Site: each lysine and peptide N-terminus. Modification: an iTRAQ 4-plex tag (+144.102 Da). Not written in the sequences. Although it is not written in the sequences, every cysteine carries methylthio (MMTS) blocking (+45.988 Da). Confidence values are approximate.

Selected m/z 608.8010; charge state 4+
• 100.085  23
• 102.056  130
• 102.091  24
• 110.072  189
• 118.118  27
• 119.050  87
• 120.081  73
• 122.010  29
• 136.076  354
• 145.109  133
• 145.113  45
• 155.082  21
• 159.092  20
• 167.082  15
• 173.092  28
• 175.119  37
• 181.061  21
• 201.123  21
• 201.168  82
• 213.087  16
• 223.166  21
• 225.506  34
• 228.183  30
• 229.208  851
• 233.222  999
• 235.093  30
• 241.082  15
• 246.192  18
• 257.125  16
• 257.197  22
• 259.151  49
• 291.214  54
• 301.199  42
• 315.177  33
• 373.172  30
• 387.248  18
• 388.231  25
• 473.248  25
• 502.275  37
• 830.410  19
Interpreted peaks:
291.214: y1
259.151: b1
473.248: b3
387.248: y2-H2O
388.231: y2-NH3
102.056: imm. E
136.076: imm. Y
145.109: cleaved tag
Sequence: NVDKNDEAEYVCIAENK (possible)
Observed mass: 2431.175 Da

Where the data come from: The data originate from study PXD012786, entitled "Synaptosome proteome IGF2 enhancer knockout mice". Sample from Mus musculus. Striatal synaptosomes isolated by sucrose gradient, run briefly into SDS-PAGE, in-gel trypsin digestion, iTRAQ 4-plex labelling, high-pH reverse-phase fractionation (8 fractions), nano-LC-MS/MS on Q Exactive HF-X, data-dependent acquisition. Conditions of this sample: strain: 129S1 background; material: striatal synaptosomes; itraq channels: wild type and Igf2 enhancer knockout striatum pools. Peptides were produced with trypsin as the protease.